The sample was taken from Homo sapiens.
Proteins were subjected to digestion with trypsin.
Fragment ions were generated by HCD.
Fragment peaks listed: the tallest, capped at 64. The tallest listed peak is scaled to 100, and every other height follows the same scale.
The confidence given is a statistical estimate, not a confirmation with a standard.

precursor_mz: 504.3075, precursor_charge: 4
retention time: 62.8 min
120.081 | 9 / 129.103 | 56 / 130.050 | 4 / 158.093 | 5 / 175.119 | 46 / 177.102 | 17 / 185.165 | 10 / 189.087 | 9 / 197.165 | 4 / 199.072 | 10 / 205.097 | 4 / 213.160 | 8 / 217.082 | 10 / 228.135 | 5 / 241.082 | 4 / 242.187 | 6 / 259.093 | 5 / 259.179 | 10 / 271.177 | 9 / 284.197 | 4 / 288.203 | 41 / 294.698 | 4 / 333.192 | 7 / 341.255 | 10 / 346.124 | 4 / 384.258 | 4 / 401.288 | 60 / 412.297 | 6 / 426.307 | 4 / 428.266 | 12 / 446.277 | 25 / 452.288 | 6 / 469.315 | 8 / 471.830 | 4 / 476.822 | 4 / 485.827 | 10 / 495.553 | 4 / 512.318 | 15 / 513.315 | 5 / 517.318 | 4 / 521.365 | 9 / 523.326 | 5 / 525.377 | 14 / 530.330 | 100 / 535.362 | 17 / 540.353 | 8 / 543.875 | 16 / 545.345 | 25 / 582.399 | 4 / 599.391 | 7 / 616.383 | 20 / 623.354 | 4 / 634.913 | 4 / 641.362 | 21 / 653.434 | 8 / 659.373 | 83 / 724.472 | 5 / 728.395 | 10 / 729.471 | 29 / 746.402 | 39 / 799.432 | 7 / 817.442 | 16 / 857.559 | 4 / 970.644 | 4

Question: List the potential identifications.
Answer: GFKLVALKLVQASEELLR - 0.99

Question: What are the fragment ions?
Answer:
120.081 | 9 Imm-F / 129.103 | 56 none / 130.050 | 4 none / 158.093 | 5 y1-NH3 / 175.119 | 46 y1 / 177.102 | 17 a2 / 185.165 | 10 internal LV-CO / 189.087 | 9 internal SE-CO / 197.165 | 4 none / 199.072 | 10 internal SE-H2O / 205.097 | 4 b2 / 213.160 | 8 internal LV / 217.082 | 10 internal SE / 228.135 | 5 internal VQ / 241.082 | 4 internal EE-H2O / 242.187 | 6 internal KL / 259.093 | 5 internal EE / 259.179 | 10 none / 271.177 | 9 y2-NH3 / 284.197 | 4 internal LVA / 288.203 | 41 y2 / 294.698 | 4 none / 333.192 | 7 b3 / 341.255 | 10 internal KLV / 346.124 | 4 internal SEE / 384.258 | 4 y3-NH3 / 401.288 | 60 y3 / 412.297 | 6 none / 426.307 | 4 internal ALKL / 428.266 | 12 b4-H2O / 446.277 | 25 b4 / 452.288 | 6 none / 469.315 | 8 internal KLVQ / 471.830 | 4 none / 476.822 | 4 b9-H2O++ / 485.827 | 10 b9++ / 495.553 | 4 none / 512.318 | 15 y4-H2O / 513.315 | 5 none / 517.318 | 4 none / 521.365 | 9 none / 523.326 | 5 none / 525.377 | 14 none / 530.330 | 100 y4 / 535.362 | 17 b10++ / 540.353 | 8 none / 543.875 | 16 none / 545.345 | 25 b5 / 582.399 | 4 none / 599.391 | 7 b11++ / 616.383 | 20 b6 / 623.354 | 4 none / 634.913 | 4 b12++ / 641.362 | 21 y5-H2O / 653.434 | 8 none / 659.373 | 83 y5 / 724.472 | 5 none / 728.395 | 10 y6-H2O / 729.471 | 29 b7 / 746.402 | 39 y6 / 799.432 | 7 y7-H2O / 817.442 | 16 y7 / 857.559 | 4 b8 / 970.644 | 4 b9

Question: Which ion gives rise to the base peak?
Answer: The signal at m/z 530.330 corresponds to y4, namely the last 4 residues (ELLR), charge 1+.

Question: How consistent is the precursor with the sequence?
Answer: Theoretical m/z 504.3069; mass error +1.1 ppm.